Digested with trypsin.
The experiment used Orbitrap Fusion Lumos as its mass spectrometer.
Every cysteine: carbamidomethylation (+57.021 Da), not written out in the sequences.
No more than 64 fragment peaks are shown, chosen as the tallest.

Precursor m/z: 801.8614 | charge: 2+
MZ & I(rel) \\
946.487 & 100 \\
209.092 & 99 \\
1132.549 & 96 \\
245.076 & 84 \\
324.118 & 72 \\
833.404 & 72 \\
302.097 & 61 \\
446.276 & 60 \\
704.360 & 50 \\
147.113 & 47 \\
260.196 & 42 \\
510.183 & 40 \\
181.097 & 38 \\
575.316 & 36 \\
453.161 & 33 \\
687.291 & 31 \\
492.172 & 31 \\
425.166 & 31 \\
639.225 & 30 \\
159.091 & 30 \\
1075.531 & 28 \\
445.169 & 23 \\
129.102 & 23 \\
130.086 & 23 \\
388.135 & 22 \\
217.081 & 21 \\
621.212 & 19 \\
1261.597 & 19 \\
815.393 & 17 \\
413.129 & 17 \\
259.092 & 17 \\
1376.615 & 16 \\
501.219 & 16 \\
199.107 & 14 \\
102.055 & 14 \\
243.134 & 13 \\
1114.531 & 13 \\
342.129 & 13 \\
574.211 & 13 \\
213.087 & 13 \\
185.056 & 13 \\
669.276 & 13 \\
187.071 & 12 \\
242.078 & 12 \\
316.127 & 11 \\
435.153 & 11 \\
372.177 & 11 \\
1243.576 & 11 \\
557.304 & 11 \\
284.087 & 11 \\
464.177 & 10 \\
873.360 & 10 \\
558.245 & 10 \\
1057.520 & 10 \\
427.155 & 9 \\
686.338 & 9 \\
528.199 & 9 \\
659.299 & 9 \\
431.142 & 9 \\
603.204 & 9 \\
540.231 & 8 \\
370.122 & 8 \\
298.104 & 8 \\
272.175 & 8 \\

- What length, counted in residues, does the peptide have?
  A total of 13 residues.

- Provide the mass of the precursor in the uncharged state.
  Neutral mass = 2 × (m/z − 1.00728) = 1601.708 Da.

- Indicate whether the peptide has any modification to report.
  Modifications to report: none.

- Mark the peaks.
  a1 at 102.055, y1-H2O at 129.102, y1-NH3 at 130.086, y1 at 147.113, imm W at 159.091, EG internal at 187.071, a2 at 199.107, b2-H2O at 209.092, PD internal at 213.087, DE-CO internal at 217.081, EL internal at 243.134, DE internal at 245.076, EE internal at 259.092, y2 at 260.196, DEG-H2O internal at 284.087, DEG internal at 302.097, EW internal at 316.127, b3-H2O at 324.118, b3 at 342.129, EEE-H2O internal at 370.122, ELE internal at 372.177, EEE internal at 388.135, DEGE internal at 431.142, EEW internal at 445.169, y3 at 446.276, b4-H2O at 453.161, ELEE internal at 501.219, b5-H2O at 510.183, y4-H2O at 557.304, EEEW internal at 574.211, y4 at 575.316, b6-H2O at 639.225, y5 at 704.360, y6-H2O at 815.393, y6 at 833.404, y7 at 946.487, y8-H2O at 1057.520, y8 at 1075.531, y9-H2O at 1114.531, y9 at 1132.549, y10-H2O at 1243.576, y10 at 1261.597, y11 at 1376.615

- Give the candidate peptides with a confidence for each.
  1) EPDEGELEEEWLK: confident

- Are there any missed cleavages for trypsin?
  No missed cleavages.